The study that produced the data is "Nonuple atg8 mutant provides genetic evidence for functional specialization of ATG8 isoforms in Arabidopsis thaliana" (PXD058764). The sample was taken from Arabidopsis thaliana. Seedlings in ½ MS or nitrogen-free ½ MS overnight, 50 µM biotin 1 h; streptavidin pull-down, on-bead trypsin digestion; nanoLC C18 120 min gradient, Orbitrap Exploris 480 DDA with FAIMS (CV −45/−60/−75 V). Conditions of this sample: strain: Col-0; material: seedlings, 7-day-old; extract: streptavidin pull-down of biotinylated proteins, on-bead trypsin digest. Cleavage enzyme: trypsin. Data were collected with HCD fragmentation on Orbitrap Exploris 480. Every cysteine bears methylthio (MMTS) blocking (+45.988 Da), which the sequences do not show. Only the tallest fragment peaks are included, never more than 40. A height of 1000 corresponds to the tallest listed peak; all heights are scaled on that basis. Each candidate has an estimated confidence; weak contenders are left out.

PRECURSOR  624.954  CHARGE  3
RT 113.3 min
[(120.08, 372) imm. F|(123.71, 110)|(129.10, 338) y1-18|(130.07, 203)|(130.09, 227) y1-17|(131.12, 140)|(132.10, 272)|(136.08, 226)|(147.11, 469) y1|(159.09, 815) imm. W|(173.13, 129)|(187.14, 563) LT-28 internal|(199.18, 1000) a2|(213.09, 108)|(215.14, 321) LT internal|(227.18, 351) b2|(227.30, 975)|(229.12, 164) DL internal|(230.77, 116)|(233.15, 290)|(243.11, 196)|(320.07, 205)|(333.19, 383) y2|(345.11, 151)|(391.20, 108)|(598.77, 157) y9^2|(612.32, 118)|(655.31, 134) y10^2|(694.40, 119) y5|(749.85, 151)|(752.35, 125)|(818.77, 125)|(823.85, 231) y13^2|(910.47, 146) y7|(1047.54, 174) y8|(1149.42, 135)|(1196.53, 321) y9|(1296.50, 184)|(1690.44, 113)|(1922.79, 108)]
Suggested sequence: ILCTSLCHTDLTFWK
Est. probability: 0.99
Other contenders: none
Molecular formula: C83H129N19O22S4; Explained intensity: 59%; Backbone bonds with an ion: 8 of 14; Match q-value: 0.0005; Precursor neutral mass: 1871.840 Da